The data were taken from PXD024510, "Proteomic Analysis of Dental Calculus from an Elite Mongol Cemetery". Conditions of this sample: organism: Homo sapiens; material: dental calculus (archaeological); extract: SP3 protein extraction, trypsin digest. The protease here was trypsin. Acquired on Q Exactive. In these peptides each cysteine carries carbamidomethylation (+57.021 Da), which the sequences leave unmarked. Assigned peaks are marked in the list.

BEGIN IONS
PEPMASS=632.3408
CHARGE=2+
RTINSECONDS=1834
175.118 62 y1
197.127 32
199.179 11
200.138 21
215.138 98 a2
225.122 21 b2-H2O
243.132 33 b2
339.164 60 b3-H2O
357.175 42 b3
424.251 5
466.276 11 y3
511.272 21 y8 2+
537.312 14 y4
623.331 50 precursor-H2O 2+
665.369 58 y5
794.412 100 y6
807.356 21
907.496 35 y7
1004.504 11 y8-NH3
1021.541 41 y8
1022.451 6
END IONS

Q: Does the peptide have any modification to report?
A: Modifications to report: none.

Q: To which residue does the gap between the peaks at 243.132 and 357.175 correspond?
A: It works out to 114.043, which fits asparagine (N) (residue mass 114.043).

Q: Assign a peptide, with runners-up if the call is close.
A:
1. ELNIEQAYKR [0.99]

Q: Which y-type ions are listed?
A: y1, y3, y4, y5, y6, y7 and y8.

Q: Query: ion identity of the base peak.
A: m/z 794.412 corresponds to y6, i.e. the last 6 residues (EQAYKR), charge 1+.

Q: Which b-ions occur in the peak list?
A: b2 and b3.